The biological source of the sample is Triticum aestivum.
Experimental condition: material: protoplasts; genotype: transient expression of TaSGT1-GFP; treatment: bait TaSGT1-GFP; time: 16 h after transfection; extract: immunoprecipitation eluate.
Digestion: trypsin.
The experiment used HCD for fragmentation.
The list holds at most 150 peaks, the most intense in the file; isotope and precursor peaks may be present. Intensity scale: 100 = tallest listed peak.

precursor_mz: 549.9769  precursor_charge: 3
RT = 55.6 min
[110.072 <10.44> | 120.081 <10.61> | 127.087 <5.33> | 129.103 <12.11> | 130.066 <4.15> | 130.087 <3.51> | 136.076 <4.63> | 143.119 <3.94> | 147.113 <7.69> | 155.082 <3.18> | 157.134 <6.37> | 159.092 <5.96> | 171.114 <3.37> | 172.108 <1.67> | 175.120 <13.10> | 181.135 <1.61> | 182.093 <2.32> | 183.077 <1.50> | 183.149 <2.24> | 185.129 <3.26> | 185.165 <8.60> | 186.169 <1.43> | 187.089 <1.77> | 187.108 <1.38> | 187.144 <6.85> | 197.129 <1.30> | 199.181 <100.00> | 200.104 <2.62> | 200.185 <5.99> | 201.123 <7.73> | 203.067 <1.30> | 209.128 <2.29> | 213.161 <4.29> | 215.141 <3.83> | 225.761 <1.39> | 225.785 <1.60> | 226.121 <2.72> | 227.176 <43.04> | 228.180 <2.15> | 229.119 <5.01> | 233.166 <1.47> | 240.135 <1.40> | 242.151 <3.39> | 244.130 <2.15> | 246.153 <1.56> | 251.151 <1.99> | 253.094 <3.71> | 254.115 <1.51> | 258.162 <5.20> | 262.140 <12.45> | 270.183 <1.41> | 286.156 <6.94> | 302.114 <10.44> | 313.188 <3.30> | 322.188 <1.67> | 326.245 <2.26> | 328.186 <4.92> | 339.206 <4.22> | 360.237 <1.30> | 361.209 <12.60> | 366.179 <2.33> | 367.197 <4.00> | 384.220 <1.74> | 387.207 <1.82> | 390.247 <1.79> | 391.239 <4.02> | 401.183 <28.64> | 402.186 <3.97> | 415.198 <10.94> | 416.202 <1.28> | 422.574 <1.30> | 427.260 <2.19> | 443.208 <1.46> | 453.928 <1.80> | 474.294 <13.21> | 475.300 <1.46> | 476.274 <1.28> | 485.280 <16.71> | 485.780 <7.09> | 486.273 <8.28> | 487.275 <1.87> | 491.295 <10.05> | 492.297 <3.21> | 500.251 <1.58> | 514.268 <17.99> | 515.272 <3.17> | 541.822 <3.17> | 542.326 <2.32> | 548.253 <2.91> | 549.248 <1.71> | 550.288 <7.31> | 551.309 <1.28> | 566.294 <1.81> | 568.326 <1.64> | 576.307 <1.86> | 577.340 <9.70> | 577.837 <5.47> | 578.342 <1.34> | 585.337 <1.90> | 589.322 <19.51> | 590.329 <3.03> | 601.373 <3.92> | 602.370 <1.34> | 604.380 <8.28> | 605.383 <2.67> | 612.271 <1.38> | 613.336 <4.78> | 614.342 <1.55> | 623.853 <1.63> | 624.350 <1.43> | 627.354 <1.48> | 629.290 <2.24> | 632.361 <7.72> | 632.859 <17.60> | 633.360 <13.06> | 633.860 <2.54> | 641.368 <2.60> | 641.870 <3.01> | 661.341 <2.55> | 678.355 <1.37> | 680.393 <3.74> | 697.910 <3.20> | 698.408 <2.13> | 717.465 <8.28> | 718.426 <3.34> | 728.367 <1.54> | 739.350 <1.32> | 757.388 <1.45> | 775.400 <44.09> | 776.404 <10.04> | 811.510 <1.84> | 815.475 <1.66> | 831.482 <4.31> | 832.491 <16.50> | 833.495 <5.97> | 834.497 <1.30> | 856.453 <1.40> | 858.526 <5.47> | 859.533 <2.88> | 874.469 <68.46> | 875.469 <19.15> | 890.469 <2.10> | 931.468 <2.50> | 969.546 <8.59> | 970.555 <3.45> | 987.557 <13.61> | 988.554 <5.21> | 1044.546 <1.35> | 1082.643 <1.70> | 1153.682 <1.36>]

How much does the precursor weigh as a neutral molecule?
A neutral mass of 1646.909 Da follows from (m/z − 1.00728) × 3.

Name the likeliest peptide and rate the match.
[Gln->pyro-Glu]-QAALQALHDLITSKR
Match probability: 0.99
Not ruled out: nothing close

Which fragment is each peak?
immonium H = 110.072, a2 = 155.082, y1 = 175.120, b2 = 183.077, a3 = 226.121, y4 2+ = 246.153, b3 = 254.115, ALQ internal = 313.188, ALH internal = 322.188, a4 = 339.206, LHD internal = 366.179, b4 = 367.197, y3 = 390.247, y8-H2O 2+ = 476.274, y8 2+ = 485.280, y8 2+ isotope = 485.780, y4 = 491.295, y4 isotope = 492.297, b10-NH3 2+ = 514.268, y9 2+ = 541.822, y9 2+ isotope = 542.326, b6 = 566.294, y10 2+ = 577.340, y10 2+ isotope = 577.837, y10 2+ 2nd isotope = 578.342, y5 = 604.380, y5 isotope = 605.383, y11-H2O 2+ = 632.361, y11-NH3 2+ = 632.859, y11-NH3 2+ isotope = 633.360, y11-NH3 2+ 2nd isotope = 633.860, y11 2+ = 641.368, y11 2+ isotope = 641.870, y12 2+ = 697.910, y12 2+ isotope = 698.408, y6 = 717.465, y7 = 832.491, y7 isotope = 833.495, y7 2nd isotope = 834.497, b9 = 931.468, y8 = 969.546, y8 isotope = 970.555, b10 = 1044.546, y9 = 1082.643, y10 = 1153.682

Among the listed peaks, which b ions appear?
b2, b3, b4, b6, b9 and b10.

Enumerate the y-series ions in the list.
y1, y3, y4, y5, y6, y7, y8, y9, y10, y11 and y12.

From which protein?
Eukaryotic translation initiation factor 3 subunit A (CFC21_033500, A0A9R1JKG7), residues 24 to 38; number of other genes with the same peptide: 3.

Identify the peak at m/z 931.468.
m/z 931.468 represents b9, namely the first 9 residues (QAALQALHD), charge 1+.